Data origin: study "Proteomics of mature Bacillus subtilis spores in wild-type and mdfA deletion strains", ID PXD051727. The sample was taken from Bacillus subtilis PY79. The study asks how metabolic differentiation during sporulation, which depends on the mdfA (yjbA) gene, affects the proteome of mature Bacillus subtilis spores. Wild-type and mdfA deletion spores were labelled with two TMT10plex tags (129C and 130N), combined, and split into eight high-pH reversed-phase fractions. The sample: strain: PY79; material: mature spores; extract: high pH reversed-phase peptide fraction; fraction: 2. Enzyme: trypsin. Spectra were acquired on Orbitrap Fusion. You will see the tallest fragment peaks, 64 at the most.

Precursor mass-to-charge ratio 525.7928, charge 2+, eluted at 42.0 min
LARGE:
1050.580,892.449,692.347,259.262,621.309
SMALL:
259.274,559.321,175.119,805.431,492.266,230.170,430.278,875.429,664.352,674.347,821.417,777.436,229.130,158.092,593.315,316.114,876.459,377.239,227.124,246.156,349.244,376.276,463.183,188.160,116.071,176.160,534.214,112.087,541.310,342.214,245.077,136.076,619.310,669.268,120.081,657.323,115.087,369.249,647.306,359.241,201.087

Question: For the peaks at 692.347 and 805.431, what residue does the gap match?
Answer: For a gap of 113.084, the match is leucine or isoleucine (L/I), with residue mass 113.084.

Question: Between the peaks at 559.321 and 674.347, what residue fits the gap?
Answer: The difference is 115.026, which corresponds to aspartate (D), residue mass 115.027.

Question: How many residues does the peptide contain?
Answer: It contains 7 residues.

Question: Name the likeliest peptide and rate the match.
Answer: [TMT6plex]-FDEAIAR
Match probability: 0.99
Also possible: none

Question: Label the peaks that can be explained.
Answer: 112.087 (imm R-NH3) | 120.081 (imm F) | 158.092 (y1-NH3) | 175.119 (y1) | 201.087 (internal EA) | 229.130 (y2-NH3) | 230.170 (whole tag) | 245.077 (internal DE) | 246.156 (y2) | 316.114 (internal DEA) | 342.214 (y3-NH3) | 349.244 (a1) | 359.241 (y3) | 377.239 (b1) | 430.278 (y4) | 492.266 (b2) | 541.310 (y5-H2O) | 559.321 (y5) | 593.315 (a3) | 621.309 (b3) | 657.323 (y6-NH3) | 664.352 (a4) | 674.347 (y6) | 692.347 (b4) | 777.436 (a5) | 805.431 (b5) | 1050.580 (parent)

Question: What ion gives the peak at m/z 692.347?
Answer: The peak at m/z 692.347 belongs to b4, i.e. the first 4 residues (FDEA), charge 1+.

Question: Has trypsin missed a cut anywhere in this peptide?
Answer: Zero missed sites.